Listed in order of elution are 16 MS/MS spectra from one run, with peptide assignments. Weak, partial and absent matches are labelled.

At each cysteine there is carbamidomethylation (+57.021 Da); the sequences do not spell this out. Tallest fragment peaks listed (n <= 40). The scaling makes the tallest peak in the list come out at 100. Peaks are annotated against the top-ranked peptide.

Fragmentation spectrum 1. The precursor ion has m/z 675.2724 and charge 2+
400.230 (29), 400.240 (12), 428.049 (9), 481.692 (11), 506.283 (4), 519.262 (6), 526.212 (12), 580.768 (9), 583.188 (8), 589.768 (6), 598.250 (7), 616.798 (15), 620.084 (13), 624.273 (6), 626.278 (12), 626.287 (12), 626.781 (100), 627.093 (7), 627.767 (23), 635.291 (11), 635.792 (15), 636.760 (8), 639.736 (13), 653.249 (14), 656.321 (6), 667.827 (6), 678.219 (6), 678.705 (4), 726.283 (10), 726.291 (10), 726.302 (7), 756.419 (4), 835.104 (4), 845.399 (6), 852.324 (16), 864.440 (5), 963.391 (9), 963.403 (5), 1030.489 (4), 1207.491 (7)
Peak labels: 400.230 [y3 +PQR] | 526.212 [b5] | 726.291 [b7 +AE] | 852.324 [b9-H3PO4] | 626.278 [parent-H3PO4^2+]
Ranking:
1) GAMEHAEGS[Phospho]PQR [fairly high]
Species: Homo sapiens
Precursor neutral mass: 1348.530 Da
Order not fixed by the main ion series: G1-H5, A6-E7, G8-S9, P10-R12

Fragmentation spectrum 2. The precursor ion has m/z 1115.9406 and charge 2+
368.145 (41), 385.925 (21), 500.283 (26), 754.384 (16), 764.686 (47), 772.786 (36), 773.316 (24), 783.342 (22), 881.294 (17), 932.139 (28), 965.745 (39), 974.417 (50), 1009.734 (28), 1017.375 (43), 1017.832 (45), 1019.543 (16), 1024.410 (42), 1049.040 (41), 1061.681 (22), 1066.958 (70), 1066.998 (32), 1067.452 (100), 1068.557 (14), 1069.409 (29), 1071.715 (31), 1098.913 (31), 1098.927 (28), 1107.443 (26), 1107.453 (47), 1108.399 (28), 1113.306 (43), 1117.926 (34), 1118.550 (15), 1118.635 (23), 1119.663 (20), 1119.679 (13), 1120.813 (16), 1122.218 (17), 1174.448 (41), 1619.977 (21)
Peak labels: 500.283 [y4] | 881.294 [b8] | 1174.448 [b10 +HR] | 773.316 [y13-NH3^2+] | 974.417 [y17-H3PO4^2+] | 783.342 [b8-H3PO4] | 1066.958 [parent-H3PO4^2+] | 1107.443 [parent-NH3^2+] | 1067.452 [parent-H3PO4^2+ M+1]
Ranking:
1) GQSQTS[Phospho]PDHRSDTSS[Phospho]PEVR [very low]
2) GQS[Phospho]QTSPDHRSDTSS[Phospho]PEVR [very low]
3) GQSQTSPDHRS[Phospho]DTSS[Phospho]PEVR [very low]
The peaks do not settle the modification site.
Precursor neutral mass: 2229.867 Da

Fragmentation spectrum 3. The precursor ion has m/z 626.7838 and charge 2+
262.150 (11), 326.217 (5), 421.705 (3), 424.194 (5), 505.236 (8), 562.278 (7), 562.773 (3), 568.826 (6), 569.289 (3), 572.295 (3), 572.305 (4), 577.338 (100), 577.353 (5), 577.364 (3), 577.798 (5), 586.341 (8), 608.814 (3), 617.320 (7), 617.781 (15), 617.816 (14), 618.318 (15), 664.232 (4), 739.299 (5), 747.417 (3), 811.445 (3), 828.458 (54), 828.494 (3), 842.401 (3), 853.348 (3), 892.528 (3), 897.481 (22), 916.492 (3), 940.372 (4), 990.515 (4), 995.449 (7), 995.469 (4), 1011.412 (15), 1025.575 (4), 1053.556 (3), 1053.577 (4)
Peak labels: 572.305 [y6] | 739.299 [y7 +S[Phospho]] | 853.348 [y8 +N] | 940.372 [y9 +S] | 1011.412 [y10 +A] | 842.401 [y9-H3PO4] | 421.705 [y9-H3PO4^2+] | 664.232 [b6-NH3] | 577.798 [parent-H3PO4^2+] | 617.781 [parent-H2O^2+]
Ranking:
1) QIASNS[Phospho]PGSSPK [fairly high]
Species: Homo sapiens
Precursor neutral mass: 1251.553 Da
Order not fixed by the main ion series: Q1-I2, P7-K12

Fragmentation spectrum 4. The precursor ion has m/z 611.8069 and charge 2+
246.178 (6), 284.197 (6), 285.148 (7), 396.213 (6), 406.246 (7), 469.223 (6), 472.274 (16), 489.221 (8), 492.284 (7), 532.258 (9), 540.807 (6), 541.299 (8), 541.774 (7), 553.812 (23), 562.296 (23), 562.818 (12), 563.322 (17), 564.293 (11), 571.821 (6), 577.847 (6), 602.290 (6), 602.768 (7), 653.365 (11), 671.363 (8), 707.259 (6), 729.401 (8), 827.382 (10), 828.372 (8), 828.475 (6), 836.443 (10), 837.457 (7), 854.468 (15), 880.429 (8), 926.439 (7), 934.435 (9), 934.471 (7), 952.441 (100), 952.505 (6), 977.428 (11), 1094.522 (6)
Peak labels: 246.178 [y2 +VK] | 472.274 [y4 +PE] | 952.441 [y8] | 977.428 [b9] | 489.221 [b9^2+] | 854.468 [y8-H3PO4] | 934.435 [y8-H2O] | 532.258 [y9-NH3^2+] | 653.365 [b7-H3PO4] | 562.818 [parent-H3PO4^2+] | 707.259 [internal PTTT[Phospho]PE] | 563.322 [parent-H3PO4^2+ M+1]
Ranking:
1) AAKPTTT[Phospho]PEVK [low]
2) AAKPTT[Phospho]TPEVK [very low]
3) AAKPT[Phospho]TTPEVK [very low]
The peaks do not settle the modification site.
Species: Homo sapiens
Precursor neutral mass: 1221.599 Da

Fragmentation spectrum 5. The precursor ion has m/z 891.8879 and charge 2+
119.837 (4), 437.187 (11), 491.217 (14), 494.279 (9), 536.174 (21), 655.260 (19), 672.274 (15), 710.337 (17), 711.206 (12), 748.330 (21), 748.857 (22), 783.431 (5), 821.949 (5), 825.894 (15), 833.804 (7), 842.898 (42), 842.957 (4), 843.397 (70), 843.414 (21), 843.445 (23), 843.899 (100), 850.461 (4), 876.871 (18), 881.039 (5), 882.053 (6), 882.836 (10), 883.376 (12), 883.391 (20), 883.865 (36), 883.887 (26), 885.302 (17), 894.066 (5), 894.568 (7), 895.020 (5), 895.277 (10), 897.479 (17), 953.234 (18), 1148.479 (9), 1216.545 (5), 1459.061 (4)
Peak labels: 783.431 [y7] | 897.479 [y8 +N] | 491.217 [b5] | 494.279 [y4-H2O] | 748.857 [y14-H3PO4^2+] | 842.898 [parent-H3PO4^2+] | 883.376 [parent-NH3^2+] | 843.397 [parent-H3PO4^2+ M+1] | 843.899 [parent-H3PO4^2+ M+2]
Ranking:
1) TSTSNS[Phospho]NNNASLHEVK [low]
2) TSTS[Phospho]NSNNNASLHEVK [very low]
3) TST[Phospho]SNSNNNASLHEVK [very low]
The peaks do not settle the modification site.
Species: Homo sapiens
Precursor neutral mass: 1781.761 Da

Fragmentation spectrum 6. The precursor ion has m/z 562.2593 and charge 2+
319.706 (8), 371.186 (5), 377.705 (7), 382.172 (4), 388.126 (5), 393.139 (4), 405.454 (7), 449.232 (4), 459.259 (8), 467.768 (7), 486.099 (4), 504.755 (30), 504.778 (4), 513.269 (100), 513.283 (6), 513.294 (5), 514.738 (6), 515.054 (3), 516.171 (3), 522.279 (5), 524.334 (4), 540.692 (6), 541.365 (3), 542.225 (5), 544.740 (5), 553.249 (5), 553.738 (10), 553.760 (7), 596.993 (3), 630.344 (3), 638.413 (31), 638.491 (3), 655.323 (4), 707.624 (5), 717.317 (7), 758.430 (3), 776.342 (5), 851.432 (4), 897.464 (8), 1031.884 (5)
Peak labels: 541.365 [y4] | 638.413 [y5 +P] | 319.706 [y5^2+] | 486.099 [b4] | 524.334 [y4-NH3] | 388.126 [b4-H3PO4] | 851.432 [b8-H3PO4] | 513.269 [parent-H3PO4^2+] | 553.249 [parent-H2O^2+] | 553.738 [parent-NH3^2+]
Ranking:
1) CSAS[Phospho]PPLRR [fairly high]
2) CS[Phospho]ASPPLRR [very low]
The peaks do not settle the modification site.
Species: Homo sapiens
Precursor neutral mass: 1122.504 Da
Order not fixed by the main ion series: C1-S4, P6-R9

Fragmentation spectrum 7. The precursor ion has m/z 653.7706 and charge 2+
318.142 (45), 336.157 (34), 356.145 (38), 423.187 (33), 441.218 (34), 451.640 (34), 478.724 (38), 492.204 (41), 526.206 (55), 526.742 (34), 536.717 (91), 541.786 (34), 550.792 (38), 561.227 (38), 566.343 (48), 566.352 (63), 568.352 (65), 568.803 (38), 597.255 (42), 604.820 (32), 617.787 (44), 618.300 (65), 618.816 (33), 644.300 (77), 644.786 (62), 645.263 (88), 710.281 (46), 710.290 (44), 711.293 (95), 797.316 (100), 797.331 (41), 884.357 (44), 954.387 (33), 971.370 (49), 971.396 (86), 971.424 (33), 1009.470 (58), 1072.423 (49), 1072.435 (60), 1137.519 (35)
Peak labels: 526.206 [y4] | 710.290 [y6 +PS] | 797.316 [y7 +S] | 884.357 [y8 +S] | 971.396 [y9 +S] | 1072.435 [y10 +T] | 536.717 [y10^2+] | 336.157 [b3 +SFT] | 423.187 [b4 +S] | 597.255 [b6 +SS] | 318.142 [b3-H2O] | 645.263 [parent-NH3^2+]
Ranking:
1) SFTSSSPSS[Phospho]PSR [low]
2) SFTSSSPSSPS[Phospho]R [low]
3) SFTSSSPS[Phospho]SPSR [very low]
The peaks do not settle the modification site.
Species: Homo sapiens
Precursor neutral mass: 1305.527 Da

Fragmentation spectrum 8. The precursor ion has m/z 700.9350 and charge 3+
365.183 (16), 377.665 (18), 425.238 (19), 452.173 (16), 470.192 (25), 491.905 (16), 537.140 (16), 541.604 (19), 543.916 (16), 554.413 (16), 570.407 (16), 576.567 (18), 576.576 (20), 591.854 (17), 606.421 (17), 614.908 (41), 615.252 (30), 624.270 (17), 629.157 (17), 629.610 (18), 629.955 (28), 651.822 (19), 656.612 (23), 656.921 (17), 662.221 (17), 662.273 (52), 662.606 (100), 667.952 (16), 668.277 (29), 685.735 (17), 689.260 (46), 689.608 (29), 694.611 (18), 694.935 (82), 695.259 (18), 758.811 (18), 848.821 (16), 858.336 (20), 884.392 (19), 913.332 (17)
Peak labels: 425.238 [y7^2+] | 614.908 [y15^3+] | 758.811 [y13-NH3^2+] | 848.821 [y14-H2O^2+] | 913.332 [y15-NH3^2+] | 470.192 [b4-H3PO4] | 668.277 [parent-H3PO4^3+] | 694.935 [parent-H2O^3+] | 695.259 [parent-NH3^3+]
Ranking:
1) EEQT[Phospho]DTS[Phospho]DGESVTHHIR [very low]
2) EEQTDT[Phospho]S[Phospho]DGESVTHHIR [very low]
3) EEQT[Phospho]DT[Phospho]SDGESVTHHIR [very low]
The peaks do not settle the modification site.
Precursor neutral mass: 2099.783 Da

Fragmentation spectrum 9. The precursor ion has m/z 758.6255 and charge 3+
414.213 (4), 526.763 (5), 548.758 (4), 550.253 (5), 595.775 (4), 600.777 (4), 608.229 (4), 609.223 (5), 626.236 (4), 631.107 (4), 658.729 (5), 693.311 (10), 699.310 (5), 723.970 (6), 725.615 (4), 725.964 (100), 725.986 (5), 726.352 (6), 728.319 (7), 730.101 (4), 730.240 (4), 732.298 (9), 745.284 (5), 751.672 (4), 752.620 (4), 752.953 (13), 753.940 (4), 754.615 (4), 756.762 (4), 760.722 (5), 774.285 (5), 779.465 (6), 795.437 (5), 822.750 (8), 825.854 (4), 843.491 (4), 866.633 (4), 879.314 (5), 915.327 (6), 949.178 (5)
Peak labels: 699.310 [b7] | 825.854 [b16-H3PO4^2+] | 725.964 [parent-H3PO4^3+] | 752.620 [parent-H2O^3+] | 752.953 [parent-NH3^3+]
Ranking:
1) [Gln->pyro-Glu]-QRGSETGSETHES[Phospho]DLAPS[Phospho]DK [very low]
2) [Gln->pyro-Glu]-QRGSETGS[Phospho]ETHESDLAPS[Phospho]DK [very low]
3) [Gln->pyro-Glu]-QRGS[Phospho]ETGSETHESDLAPS[Phospho]DK [very low]
4) [Gln->pyro-Glu]-QRGSETGS[Phospho]ETHES[Phospho]DLAPSDK [very low]
The peaks do not settle the modification site.
Precursor neutral mass: 2272.855 Da

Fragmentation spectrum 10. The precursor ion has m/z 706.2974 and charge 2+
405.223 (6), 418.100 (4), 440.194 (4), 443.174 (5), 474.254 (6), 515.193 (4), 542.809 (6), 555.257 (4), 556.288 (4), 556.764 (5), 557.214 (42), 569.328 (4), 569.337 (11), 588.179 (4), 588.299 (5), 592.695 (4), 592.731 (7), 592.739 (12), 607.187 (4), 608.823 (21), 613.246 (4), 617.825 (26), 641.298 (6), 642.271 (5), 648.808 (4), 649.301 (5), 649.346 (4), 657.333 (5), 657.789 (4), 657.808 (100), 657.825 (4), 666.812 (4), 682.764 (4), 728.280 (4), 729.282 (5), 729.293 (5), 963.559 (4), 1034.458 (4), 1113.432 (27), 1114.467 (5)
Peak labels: 474.254 [y4] | 728.280 [y6 +SS[Phospho]] | 1113.432 [y9 +PCQ] | 557.214 [y9^2+] | 592.731 [y10^2+ +A] | 642.271 [y11^2+ +V]
Ranking:
1) GAVAPCQSS[Phospho]PMAR [medium]
2) GAVAPCQS[Phospho]SPMAR [very low]
The peaks do not settle the modification site.
Species: Homo sapiens
Precursor neutral mass: 1410.580 Da

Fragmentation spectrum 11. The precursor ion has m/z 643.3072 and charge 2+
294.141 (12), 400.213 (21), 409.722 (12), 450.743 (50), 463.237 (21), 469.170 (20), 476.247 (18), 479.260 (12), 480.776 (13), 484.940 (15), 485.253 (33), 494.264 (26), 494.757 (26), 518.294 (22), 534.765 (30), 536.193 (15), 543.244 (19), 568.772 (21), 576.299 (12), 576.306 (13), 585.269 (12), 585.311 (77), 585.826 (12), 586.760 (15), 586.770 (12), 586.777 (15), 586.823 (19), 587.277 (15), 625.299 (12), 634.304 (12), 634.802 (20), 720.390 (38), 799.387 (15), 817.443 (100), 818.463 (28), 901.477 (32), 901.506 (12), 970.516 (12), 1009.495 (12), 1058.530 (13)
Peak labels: 518.294 [y4] | 720.390 [y6 +TT] | 817.443 [y7 +P] | 543.244 [y9^2+ +ST[Phospho]] | 586.760 [y10^2+ +S] | 469.170 [b4] | 450.743 [y8-H3PO4^2+] | 494.264 [y9-H3PO4^2+] | 799.387 [b8-H3PO4] | 634.304 [parent-H2O^2+]
Ranking:
1) ISST[Phospho]PTTETIR [fairly high]
2) ISS[Phospho]TPTTETIR [very low]
The peaks do not settle the modification site.
Species: Homo sapiens
Precursor neutral mass: 1284.600 Da
Order not fixed by the main ion series: S3-T4, E8-R11

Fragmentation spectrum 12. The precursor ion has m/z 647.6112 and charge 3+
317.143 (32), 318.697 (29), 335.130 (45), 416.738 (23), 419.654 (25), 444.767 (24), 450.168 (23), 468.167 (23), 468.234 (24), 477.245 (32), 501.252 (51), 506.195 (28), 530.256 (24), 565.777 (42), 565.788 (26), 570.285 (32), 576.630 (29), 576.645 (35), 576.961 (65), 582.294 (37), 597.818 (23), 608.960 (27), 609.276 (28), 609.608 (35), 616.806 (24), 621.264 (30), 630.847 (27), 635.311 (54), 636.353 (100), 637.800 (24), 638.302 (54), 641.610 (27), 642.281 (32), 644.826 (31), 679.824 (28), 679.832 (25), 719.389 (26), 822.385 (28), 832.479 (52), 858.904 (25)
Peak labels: 636.353 [y5] | 501.252 [y8^2+ +ALT[Phospho]] | 679.832 [y13^2+] | 719.389 [y6-H3PO4] | 832.479 [y7-H3PO4] | 416.738 [y7-H3PO4^2+] | 635.311 [y12-H2O^2+] | 630.847 [y13-H3PO4^2+] | 822.385 [y16-H3PO4^2+] | 641.610 [parent-H2O^3+]
Ranking:
1) QAS[Phospho]TDAGTAGALT[Phospho]PQHVR [low]
2) QAST[Phospho]DAGTAGALT[Phospho]PQHVR [very low]
3) QASTDAGT[Phospho]AGALT[Phospho]PQHVR [very low]
The peaks do not settle the modification site.
Species: Homo sapiens
Precursor neutral mass: 1939.812 Da

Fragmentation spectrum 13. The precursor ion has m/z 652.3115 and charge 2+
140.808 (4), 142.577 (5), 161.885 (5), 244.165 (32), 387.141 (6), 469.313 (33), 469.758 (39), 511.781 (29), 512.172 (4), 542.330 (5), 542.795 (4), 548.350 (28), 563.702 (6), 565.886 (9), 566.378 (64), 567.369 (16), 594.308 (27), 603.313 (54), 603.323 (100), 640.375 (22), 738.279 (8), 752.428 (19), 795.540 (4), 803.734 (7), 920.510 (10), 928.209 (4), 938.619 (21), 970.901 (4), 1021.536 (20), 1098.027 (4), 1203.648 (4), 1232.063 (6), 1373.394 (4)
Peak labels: 244.165 [y2 +PK] | 469.313 [y4 +PK] | 752.428 [y7 +GEP] | 469.758 [y8^2+ +W] | 920.510 [y8-H2O] | 1021.536 [y9-H2O] | 603.323 [parent-H3PO4^2+]
Ranking:
1) S[Phospho]PTWGEPPKPK [medium]
2) SPT[Phospho]WGEPPKPK [very low]
The peaks do not settle the modification site.
Species: Homo sapiens
Precursor neutral mass: 1302.608 Da

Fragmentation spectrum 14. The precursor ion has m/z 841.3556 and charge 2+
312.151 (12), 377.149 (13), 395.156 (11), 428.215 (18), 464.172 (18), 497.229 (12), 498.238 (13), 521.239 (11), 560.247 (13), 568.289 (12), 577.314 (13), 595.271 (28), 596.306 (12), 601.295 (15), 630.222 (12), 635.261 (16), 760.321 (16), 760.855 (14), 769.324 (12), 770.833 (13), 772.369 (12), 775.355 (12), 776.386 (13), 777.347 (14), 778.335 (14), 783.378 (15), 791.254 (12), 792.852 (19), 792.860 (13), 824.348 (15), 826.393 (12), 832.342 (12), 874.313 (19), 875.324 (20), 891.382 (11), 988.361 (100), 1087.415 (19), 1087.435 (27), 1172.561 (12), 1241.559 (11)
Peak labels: 874.313 [y8] | 988.361 [y9 +N] | 1087.435 [y10 +V] | 769.324 [y14^2+] | 395.156 [b4] | 595.271 [b6 +SI] | 428.215 [y4-H3PO4] | 760.321 [y14-H2O^2+] | 377.149 [b4-H2O] | 464.172 [b5-H2O] | 832.342 [parent-H2O^2+] | 875.324 [y8 M+1]
Ranking:
1) GSYSSIVNSSSSS[Phospho]DPK [low]
2) GSYSSIVNSSS[Phospho]SSDPK [very low]
3) GSYSSIVNSSSS[Phospho]SDPK [very low]
4) GSYSSIVNSS[Phospho]SSSDPK [very low]
The peaks do not settle the modification site.
Species: Homo sapiens
Precursor neutral mass: 1680.697 Da

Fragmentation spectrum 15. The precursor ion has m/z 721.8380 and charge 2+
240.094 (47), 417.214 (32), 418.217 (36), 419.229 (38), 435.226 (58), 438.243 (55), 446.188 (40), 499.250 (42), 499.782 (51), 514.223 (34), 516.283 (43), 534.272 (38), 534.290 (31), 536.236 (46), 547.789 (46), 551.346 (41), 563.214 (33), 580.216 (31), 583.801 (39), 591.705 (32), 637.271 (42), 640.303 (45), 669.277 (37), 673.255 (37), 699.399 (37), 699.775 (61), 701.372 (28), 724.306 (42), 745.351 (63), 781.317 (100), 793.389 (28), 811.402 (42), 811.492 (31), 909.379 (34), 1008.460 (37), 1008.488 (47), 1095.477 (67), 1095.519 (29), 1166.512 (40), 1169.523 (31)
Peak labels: 637.271 [y5] | 724.306 [y6 +S] | 781.317 [y7 +G] | 909.379 [y8 +Q] | 1008.460 [y9 +V] | 1095.477 [y10 +S] | 1166.512 [y11 +A] | 640.303 [y12^2+ +I] | 435.226 [b4] | 534.290 [b5 +V] | 438.243 [y4-H3PO4] | 811.402 [y8-H3PO4] | 446.188 [y8-H2O^2+] | 499.250 [y10-H3PO4^2+] | 417.214 [b4-H2O] | 516.283 [b5-H2O] | 701.372 [b7-H2O]
Ranking:
1) YIASVQGSTPS[Phospho]PR [high]
Species: Homo sapiens
Precursor neutral mass: 1441.661 Da
Order not fixed by the main ion series: T9-R13

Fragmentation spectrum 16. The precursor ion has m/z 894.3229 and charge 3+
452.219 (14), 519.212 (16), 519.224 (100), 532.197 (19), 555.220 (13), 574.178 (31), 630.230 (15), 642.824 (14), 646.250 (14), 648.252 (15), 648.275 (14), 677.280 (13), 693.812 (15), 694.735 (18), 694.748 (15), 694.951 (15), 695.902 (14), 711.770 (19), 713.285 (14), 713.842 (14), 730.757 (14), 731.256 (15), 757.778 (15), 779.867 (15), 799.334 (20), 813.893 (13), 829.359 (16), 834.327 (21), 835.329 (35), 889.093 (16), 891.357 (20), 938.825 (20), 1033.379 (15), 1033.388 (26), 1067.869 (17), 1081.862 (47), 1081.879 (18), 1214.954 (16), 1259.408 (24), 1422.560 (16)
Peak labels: 519.224 [y4] | 648.275 [y5 +E] | 834.327 [y7 +DA] | 891.357 [y8 +G] | 1422.560 [y13] | 711.770 [y13^2+] | 1214.954 [y21^2+] | 1259.408 [b10] | 694.735 [b11^2+ +E] | 1081.879 [b19^2+]
Ranking:
1) DHFY[Phospho]SDDDAIEADSEGDAEPCDK [medium]
2) DHFYS[Phospho]DDDAIEADSEGDAEPCDK [very low]
The peaks do not settle the modification site.
Species: Homo sapiens
Precursor neutral mass: 2679.947 Da

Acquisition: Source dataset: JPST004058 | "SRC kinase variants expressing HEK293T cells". Source species: Homo sapiens. The sample: strain: HEK293T; material: cell lysate; extract: TiO2 phosphopeptide enrichment; genotype: GFP only (control). Digested with trypsin.